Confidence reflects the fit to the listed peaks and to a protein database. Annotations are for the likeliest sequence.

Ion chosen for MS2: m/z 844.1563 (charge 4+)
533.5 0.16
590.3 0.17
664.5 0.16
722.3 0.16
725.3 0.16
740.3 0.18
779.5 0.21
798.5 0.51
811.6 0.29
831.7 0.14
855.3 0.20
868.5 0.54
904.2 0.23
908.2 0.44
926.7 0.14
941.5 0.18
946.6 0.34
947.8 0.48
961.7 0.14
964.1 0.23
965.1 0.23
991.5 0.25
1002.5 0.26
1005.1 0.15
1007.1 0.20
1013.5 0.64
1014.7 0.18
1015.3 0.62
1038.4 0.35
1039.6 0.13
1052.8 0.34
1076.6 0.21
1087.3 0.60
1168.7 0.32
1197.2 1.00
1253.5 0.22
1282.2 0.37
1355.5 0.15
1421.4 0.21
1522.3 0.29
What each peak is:
- y5, 533.5
- y6, 664.5
- y7, 811.6
- y8, 868.5
- y10, 1038.4
- y25(2+), 1355.5
- y25(3+), 904.2
- b18(2+), 964.1
- b19(2+), 1013.5
- b20(2+), 1087.3
- b22(2+), 1197.2
- b23(2+), 1253.5
- b24(2+), 1282.2
- b26(2+), 1421.4
- b28(2+), 1522.3
- b11 or b21(2+), 1168.7
- y10 iso1, 1039.6
First choice: MDM(+15.99)AISALFDGDLSKAEDVFYGLGFMMALAK - 45% or M(+15.99)DMAISALFDGDLSKAEDVFYGLGFMMALAK - 45%

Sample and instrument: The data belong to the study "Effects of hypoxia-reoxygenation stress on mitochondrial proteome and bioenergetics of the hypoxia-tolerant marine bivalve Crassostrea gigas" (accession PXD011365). The specimen is from Magallana gigas. The sample: material: gill mitochondria. Digest: trypsin. Precursor fragmentation: CID. Fragment masses are of low resolution, good to about 0.5 m/z.